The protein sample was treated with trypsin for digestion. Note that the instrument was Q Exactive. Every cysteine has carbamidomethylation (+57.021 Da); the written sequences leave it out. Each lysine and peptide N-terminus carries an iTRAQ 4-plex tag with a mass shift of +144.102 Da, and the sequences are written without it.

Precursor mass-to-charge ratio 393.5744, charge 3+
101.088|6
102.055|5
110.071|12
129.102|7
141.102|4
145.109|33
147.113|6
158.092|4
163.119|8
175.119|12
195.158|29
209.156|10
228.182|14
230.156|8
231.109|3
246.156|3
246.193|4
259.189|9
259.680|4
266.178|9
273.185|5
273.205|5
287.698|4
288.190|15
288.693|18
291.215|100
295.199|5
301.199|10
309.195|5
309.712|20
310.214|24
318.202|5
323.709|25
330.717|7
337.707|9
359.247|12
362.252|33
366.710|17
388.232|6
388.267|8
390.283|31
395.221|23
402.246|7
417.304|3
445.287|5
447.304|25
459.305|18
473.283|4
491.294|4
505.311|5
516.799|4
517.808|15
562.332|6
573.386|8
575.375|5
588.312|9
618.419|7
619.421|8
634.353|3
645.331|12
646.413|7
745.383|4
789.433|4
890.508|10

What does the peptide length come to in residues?
The peptide is 7 residues long.

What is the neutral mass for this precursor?
That works out to 1177.701 Da: (m/z − 1.00728) × 3.

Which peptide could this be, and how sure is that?
1. AKGEDVK, probability 85%

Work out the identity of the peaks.
mz,ion
291.22,y1
390.28,y2
505.31,y3
634.35,y4
273.19,b3++
337.71,b4++
789.43,b5
395.22,b5++
273.21,y1-H2O
473.28,y6-H2O++
102.06,imm E
145.11,intact tag

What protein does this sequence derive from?
Histone acetyltransferase p300 (Ep300, B2RWS6), residues 999 to 1005 (other genes whose proteins hold it: 1).